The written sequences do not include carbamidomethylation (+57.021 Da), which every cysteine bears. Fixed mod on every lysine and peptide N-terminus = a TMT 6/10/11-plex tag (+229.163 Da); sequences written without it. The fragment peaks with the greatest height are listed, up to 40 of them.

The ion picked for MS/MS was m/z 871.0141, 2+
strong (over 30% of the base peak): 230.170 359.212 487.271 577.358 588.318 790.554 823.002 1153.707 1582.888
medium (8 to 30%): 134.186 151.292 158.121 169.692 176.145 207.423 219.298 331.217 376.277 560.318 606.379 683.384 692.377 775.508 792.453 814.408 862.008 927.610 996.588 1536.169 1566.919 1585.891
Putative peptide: EQTPEHGKK (confident, 99%)
Modifications: only the fixed ones | Elemental formula: C68[13C]12H132N17[15N]3O22 | Bond coverage: 6 of 8 | Organism: Homo sapiens
Peak assignments:
tag ion 230.170
y(6) 1153.707
b(3) 588.318
y(3) 790.554
b(2) 487.271
b(1) 359.212
y(6)++ 577.358
a(3) 560.318
y(4) 927.610
y(1) 376.277
b(5) 814.408
parent-H2O++ 862.008
a(1) 331.217
b(8)++ 683.384

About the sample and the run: Species sampled: Homo sapiens. Sample conditions: material: secretome (cell culture supernatant). Digestion was done with trypsin. Recorded on Q Exactive.